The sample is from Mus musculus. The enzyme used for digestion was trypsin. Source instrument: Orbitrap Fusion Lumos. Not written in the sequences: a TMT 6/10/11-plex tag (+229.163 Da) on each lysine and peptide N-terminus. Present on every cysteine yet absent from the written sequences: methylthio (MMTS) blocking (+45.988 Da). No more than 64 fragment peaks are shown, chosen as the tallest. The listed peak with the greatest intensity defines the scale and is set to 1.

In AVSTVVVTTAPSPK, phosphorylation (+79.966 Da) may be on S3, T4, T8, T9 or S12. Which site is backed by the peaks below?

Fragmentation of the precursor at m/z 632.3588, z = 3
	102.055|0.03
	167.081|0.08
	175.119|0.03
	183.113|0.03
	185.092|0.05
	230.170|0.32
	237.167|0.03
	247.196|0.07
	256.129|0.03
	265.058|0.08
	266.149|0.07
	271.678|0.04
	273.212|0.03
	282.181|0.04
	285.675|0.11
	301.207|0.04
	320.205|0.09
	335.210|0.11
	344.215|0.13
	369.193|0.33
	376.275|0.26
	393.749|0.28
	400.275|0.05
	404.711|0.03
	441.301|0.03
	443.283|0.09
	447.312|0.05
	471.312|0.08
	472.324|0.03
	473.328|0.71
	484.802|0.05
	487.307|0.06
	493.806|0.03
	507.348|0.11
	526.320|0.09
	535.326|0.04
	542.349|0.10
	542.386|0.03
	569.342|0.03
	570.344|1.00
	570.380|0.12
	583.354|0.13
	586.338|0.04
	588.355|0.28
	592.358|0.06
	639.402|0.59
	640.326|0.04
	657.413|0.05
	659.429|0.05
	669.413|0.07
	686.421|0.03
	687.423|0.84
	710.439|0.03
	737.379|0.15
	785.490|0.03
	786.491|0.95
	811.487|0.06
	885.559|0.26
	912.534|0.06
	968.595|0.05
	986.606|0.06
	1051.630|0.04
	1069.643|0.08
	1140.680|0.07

The site that agrees with y4^2 at 369.193, y3 at 640.326 and y4 at 737.379 is S12 and not T9. The evidence from y4^2 at 369.193, y4 at 737.379 and b8 at 986.606 fits S12 and not T8. y4^2 at 369.193, b5 at 687.423 and b6 at 786.491 can be explained by S12 but not by T4. Modified at S12: AVSTVVVTTAPS(+79.97)PK.

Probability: 0.99
Fragment matches:
m/z 376.275: y1
m/z 473.328: y2
m/z 237.167: y2^2
m/z 640.326: y3
m/z 737.379: y4
m/z 369.193: y4^2
m/z 404.711: y5^2
m/z 301.207: b1
m/z 400.275: b2
m/z 487.307: b3
m/z 588.355: b4
m/z 687.423: b5
m/z 786.491: b6
m/z 885.559: b7
m/z 986.606: b8
m/z 542.349: y3-98
m/z 271.678: y3-98^2
m/z 639.402: y4-98
m/z 320.205: y4-98^2
m/z 710.439: y5-98
m/z 811.487: y6-98
m/z 912.534: y7-98
m/z 570.344: b4-18
m/z 669.413: b5-18
m/z 968.595: b8-18
m/z 1069.643: b9-18
m/z 1140.680: b10-18
m/z 273.212: a1
m/z 659.429: a5
m/z 265.058: int(PS(+79.97))
m/z 230.170: tag ion